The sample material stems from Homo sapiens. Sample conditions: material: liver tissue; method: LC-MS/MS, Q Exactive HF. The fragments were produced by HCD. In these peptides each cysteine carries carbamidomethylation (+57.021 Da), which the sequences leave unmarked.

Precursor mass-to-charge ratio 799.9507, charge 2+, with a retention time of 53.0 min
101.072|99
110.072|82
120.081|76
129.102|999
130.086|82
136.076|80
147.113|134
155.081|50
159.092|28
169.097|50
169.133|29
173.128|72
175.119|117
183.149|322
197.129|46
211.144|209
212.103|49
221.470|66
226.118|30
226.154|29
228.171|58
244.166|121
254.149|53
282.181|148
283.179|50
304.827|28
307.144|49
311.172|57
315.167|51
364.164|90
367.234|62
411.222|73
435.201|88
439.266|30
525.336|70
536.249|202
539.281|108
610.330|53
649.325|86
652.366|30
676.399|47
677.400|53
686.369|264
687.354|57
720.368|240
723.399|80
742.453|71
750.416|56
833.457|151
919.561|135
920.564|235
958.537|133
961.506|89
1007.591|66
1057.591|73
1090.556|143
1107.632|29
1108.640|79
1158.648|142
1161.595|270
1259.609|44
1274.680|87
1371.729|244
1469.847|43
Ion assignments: y1 +K = 147.11, y2 +C = 307.14, y3 +G = 364.16, y4 +A = 435.20, y5 +T = 536.25, y7 +AI = 720.37, y8 +I = 833.46, y9 +Q = 961.51, y10 +E = 1090.56, y11 +A = 1161.60, y12 +L = 1274.68, y13 +P = 1371.73, y13 2+ = 686.37, y14 2+ +K = 750.42, b2 +VK = 228.17, y1-H2O = 129.10, y1-NH3 = 130.09, b2-NH3 = 211.14, int. PLA = 282.18, int. PLAE = 411.22, int. PLAEQ = 539.28, int. PLAEQI = 652.37, immonium Q = 101.07
Peptide call: VKPLAEQIAITAGCK 0.99
PTMs: only the fixed ones
Chemical formula: C70H123N19O21S
Theoretical neutral mass: 1597.8862 Da
Bond coverage: 13 of 14
From protein: Liver carboxylesterase 1 (CES1, P23141)
Organism: Homo sapiens
Residues whose order the peaks leave open: A9-I10
Likely also present: KGGPVTVTDANLVLGR/2 at m/z 798.96, with y1 = 175.12, b5 = 439.27, y7 = 742.45, y9 = 958.54, y11 = 1158.65